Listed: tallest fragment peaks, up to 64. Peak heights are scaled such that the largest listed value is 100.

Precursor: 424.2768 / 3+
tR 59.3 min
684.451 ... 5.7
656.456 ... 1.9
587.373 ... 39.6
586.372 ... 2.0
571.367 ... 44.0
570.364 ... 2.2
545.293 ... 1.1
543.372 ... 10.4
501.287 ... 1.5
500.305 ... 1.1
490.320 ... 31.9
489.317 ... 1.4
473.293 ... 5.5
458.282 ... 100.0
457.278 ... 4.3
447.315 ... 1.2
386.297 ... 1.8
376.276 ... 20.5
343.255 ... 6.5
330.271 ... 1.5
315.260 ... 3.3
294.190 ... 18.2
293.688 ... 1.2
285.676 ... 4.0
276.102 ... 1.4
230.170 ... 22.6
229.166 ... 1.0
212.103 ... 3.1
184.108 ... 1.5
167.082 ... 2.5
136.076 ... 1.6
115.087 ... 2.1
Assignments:
376.276,y1 +K(+229.16)
490.320,y2 +N
587.373,y3 +P
294.190,y3++
343.255,b1 +(+229.16)-I
458.282,b2 +D
571.367,b3 +I
684.451,b4 +I
473.293,y2-NH3
285.676,y3-NH3++
315.260,a1
543.372,a3
656.456,a4
184.108,int PN-CO
212.103,int PN
230.170,whole tag
Ranking:
- (+229.16)-IDIIPNK(+229.16) [possible]
- (+229.16)-LDILPNK(+229.16) [possible]
The I/L forms fit the peaks equally well.
Neutral mass: 1269.809 Da

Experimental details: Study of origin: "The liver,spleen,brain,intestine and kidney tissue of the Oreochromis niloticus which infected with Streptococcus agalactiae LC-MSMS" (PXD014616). The sample was obtained from Oreochromis niloticus niloticus. The sample: fraction: 5. Protease: trypsin. These are HCD spectra acquired on Q Exactive.